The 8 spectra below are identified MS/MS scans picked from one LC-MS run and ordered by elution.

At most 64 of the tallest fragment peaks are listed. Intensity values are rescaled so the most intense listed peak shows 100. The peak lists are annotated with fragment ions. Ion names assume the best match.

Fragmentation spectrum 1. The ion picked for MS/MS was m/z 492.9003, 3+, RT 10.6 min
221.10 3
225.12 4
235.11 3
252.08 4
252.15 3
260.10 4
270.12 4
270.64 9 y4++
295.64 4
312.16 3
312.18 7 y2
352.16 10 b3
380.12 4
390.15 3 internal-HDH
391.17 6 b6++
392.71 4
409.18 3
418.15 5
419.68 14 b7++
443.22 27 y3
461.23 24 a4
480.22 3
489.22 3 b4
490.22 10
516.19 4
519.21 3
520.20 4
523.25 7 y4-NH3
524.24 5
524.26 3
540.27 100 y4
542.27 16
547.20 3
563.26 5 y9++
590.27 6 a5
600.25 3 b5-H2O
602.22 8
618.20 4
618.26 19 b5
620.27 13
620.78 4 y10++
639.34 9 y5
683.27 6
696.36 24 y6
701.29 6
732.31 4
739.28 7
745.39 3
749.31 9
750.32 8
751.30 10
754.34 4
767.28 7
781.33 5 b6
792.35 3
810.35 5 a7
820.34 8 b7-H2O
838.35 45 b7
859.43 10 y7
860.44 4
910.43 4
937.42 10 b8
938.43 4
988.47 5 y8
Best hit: VHDHEYGVPMHR
Certainty: 99%
Precursor mass error: +4.2 ppm
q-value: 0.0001

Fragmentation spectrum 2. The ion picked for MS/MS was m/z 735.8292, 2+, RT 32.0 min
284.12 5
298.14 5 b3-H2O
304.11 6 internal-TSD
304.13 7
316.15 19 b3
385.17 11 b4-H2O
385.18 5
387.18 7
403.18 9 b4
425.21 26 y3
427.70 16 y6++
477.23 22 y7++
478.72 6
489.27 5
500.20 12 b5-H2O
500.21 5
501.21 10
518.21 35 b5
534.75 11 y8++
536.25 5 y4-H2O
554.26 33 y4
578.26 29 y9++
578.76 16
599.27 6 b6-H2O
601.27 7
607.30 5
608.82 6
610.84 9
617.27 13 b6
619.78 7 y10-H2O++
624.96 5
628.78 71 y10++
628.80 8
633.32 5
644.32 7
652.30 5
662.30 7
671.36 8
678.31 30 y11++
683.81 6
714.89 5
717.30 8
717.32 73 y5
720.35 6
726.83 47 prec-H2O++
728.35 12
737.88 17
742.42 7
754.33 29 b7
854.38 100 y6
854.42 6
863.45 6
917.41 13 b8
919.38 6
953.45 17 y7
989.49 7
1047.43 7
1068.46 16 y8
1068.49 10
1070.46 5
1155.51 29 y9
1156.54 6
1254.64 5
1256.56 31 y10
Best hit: DVTSDVHYESYR
Certainty: 99%
Precursor mass error: +1.1 ppm
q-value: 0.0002

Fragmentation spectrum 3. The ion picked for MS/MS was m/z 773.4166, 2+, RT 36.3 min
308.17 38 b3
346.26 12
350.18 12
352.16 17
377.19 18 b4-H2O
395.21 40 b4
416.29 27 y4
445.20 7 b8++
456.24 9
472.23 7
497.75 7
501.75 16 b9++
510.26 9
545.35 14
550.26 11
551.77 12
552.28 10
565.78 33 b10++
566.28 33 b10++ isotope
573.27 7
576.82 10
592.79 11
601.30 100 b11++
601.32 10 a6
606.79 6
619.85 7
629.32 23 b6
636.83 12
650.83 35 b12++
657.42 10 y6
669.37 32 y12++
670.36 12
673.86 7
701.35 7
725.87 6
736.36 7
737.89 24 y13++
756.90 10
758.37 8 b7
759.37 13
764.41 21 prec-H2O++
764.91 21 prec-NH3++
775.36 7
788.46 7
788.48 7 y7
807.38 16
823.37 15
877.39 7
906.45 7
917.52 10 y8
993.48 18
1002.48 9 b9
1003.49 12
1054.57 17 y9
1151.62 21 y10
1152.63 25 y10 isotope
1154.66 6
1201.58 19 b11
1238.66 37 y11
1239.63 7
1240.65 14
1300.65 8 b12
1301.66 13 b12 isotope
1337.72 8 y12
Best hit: AHVSPHEMLQAVVK
Certainty: 99%
Precursor mass error: +3.4 ppm
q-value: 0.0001

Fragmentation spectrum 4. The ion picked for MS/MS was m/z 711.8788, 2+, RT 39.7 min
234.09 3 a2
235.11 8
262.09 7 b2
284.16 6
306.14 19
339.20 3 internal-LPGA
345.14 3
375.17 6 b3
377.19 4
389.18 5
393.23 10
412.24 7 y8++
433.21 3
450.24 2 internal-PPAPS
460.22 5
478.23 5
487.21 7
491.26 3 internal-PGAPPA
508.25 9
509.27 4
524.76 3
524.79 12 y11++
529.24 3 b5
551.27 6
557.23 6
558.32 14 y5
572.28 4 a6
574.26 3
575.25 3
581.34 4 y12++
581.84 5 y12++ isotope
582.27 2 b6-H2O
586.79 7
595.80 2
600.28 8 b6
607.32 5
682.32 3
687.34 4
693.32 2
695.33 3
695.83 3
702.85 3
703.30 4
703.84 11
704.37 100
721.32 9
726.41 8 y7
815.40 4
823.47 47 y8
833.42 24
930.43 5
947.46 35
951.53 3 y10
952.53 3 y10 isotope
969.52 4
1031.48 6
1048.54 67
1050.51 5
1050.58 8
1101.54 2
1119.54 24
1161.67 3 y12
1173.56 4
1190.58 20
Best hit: TC[Carbamidomethyl]LPGAPPAPSNIK
Certainty: 99%
Precursor mass error: +6.6 ppm
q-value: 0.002

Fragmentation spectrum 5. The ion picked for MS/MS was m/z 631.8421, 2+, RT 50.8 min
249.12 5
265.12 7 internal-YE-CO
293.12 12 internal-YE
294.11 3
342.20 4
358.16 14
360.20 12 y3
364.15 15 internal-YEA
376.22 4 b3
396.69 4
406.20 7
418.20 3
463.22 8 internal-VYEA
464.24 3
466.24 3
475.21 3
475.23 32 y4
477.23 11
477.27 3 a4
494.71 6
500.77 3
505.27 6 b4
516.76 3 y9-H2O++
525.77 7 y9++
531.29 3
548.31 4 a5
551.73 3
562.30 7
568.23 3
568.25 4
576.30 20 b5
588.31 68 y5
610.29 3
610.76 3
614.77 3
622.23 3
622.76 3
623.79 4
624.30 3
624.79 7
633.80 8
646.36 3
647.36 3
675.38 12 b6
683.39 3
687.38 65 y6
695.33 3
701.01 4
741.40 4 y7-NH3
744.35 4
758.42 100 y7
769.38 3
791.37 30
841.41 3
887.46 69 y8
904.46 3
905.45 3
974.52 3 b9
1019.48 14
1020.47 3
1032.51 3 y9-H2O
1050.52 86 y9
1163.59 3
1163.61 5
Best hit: IVYEAVLDANR
Certainty: 99%
Precursor mass error: +2.4 ppm
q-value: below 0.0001

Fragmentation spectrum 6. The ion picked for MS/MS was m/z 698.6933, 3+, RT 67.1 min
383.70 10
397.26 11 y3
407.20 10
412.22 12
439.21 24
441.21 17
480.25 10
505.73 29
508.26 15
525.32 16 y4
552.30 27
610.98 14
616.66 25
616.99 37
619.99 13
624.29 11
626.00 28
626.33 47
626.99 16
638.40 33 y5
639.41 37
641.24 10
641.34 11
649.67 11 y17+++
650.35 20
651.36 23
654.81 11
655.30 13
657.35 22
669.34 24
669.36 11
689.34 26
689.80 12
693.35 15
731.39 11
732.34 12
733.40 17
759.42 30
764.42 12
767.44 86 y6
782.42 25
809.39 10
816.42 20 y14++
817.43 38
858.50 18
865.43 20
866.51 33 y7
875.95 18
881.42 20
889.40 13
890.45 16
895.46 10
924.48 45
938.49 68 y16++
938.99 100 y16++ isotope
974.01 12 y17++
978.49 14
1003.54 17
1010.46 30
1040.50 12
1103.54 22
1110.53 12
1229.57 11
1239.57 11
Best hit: FAPFGHLVDDEVEIQHLK
Certainty: 90%
Precursor mass error: -0.1 ppm
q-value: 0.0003

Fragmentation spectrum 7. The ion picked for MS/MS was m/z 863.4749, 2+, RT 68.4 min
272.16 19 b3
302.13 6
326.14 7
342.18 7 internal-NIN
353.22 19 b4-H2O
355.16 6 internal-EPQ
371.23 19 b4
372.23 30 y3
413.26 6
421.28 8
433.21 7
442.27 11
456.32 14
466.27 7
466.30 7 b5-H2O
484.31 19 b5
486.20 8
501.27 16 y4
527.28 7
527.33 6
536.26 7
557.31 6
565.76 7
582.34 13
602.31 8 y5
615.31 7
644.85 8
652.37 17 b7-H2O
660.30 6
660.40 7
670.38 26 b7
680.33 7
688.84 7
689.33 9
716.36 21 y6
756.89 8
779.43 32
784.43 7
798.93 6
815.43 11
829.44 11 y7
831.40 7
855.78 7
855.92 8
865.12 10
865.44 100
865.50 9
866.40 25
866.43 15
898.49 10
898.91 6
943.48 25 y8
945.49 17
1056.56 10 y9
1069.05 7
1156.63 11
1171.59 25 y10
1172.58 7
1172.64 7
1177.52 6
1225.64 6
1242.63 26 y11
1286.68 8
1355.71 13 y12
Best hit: LASVLADLNINTEPQK
Certainty: 99%
Precursor mass error: +2.5 ppm
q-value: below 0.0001

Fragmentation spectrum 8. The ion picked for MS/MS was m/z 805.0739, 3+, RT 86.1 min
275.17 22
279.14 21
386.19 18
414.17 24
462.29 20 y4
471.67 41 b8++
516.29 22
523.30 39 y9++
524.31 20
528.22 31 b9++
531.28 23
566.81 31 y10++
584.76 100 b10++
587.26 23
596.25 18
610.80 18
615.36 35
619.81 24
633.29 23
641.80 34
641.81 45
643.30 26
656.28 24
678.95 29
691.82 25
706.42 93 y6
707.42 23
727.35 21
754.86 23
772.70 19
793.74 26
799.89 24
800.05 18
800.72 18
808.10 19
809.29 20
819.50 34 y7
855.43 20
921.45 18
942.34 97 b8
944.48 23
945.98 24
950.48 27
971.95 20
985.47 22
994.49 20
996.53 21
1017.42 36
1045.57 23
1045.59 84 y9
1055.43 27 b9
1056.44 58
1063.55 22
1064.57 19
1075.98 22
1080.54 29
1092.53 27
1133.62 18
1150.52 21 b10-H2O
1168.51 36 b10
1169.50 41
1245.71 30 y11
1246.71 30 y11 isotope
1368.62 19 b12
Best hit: EDDTHSEQIILSPEIPFITTK
Certainty: 90%
Precursor mass error: -2.6 ppm
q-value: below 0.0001

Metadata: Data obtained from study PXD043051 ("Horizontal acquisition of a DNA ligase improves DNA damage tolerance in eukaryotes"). Species of origin: Adineta vaga. Conditions of this sample: material: whole animal soluble protein extract. The peptides result from digestion with trypsin. Spectrometer: timsTOF Pro.